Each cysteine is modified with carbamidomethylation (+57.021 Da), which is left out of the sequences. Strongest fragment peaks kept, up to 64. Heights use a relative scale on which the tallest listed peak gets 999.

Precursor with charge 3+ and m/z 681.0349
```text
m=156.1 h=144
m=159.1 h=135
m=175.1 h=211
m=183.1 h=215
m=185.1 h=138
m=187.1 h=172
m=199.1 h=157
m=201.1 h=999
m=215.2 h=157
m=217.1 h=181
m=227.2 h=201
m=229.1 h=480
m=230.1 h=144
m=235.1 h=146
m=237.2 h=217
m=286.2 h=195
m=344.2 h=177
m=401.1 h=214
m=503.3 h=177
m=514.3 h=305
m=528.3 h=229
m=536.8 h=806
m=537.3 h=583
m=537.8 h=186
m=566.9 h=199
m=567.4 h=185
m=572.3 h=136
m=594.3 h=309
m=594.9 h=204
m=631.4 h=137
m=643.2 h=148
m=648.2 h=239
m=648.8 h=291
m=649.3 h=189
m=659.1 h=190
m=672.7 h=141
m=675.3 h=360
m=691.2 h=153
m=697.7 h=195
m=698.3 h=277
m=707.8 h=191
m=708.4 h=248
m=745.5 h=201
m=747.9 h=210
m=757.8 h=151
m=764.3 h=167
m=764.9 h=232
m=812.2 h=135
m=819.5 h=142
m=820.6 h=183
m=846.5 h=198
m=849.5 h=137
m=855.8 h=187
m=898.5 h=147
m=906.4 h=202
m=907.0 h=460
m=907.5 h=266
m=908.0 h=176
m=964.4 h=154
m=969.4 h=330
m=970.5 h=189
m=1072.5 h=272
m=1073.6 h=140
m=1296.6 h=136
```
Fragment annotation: 175.1 y1, 201.1 a2, 229.1 b2, 344.2 b3, 401.1 b4, 503.3 y4, 514.3 b5, 536.8 y9 2+, 566.9 y15 3+, 594.3 y10 2+, 631.4 y5, 648.8 b12 2+, 675.3 parent-H2O 3+, 707.8 y12 2+, 745.5 y6, 764.3 y13 2+, 846.5 y7, 849.5 y15 2+, 907.0 y16 2+, 969.4 b9, 970.5 b9 iso1, 1072.5 y9, 1073.6 y9 iso1, 1296.6 b12
Best hit: DLDGLIKVDPETNKNITR
Est. probability: 99%
Runners-up: none close
Mods: none
Precursor mass error: -1.1 ppm
Matched intensity: 48%
Bonds covered: 12 of 17
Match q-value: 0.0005
Taxon: Homo sapiens
Measured neutral mass: 2040.083 Da

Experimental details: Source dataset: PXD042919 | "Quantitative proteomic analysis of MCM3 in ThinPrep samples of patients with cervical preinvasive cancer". The sample was sourced from Homo sapiens. The sample: material: cervical cytology cells (ThinPrep liquid-based sample); method: Orbitrap Fusion Lumos, DDA. Peptides were generated by digestion with trypsin. The fragment scans are low resolution (about ±0.5 m/z).